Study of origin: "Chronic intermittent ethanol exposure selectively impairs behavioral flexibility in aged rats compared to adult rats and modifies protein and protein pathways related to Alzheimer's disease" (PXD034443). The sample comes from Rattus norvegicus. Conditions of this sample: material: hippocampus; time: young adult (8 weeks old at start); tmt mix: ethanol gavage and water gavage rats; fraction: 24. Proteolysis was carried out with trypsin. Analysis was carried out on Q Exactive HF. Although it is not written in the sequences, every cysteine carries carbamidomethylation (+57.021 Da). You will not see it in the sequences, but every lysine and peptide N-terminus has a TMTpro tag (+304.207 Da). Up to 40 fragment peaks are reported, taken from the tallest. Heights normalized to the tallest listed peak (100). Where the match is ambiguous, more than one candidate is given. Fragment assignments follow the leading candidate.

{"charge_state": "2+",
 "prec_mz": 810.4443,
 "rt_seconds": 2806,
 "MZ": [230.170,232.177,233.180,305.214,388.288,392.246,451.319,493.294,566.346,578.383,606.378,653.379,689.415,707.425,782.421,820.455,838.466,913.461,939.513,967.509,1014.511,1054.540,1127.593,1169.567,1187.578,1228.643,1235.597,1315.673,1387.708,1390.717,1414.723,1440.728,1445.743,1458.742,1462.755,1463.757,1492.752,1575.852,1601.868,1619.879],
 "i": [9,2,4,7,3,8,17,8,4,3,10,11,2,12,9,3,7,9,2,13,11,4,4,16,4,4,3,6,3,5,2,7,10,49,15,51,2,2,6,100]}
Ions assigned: {"y1 +K": 451.319, "y2 +D": 566.346, "y3 +S": 653.379, "y4 +E": 782.421, "y5 +M": 913.461, "y6 +T": 1014.511, "y7 +L": 1127.593, "y8 +T": 1228.643, "b1 +S": 392.246, "b2 +T": 493.294, "b3 +L": 606.378, "b4 +T": 707.425, "b5 +M": 838.466, "b6 +E": 967.509, "b7 +S": 1054.540, "b8 +D": 1169.567, "b4-H2O": 689.415, "b5-H2O": 820.455, "a3": 578.383, "a6": 939.513, "precursor": 1619.879, "cleaved tag": 305.214}
Proposed sequence: STLTMESDK
How sure: 99%
Not ruled out: none
Modifications: only the fixed ones | Intensity explained: 59% | Backbone bonds with an ion: 8 of 8 | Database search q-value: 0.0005 | Protein: Clathrin heavy chain 1 (Cltc, P11442) | Location: 28-36 | Precursor neutral mass: 1618.874 Da | Specificity: one end was not made by the enzyme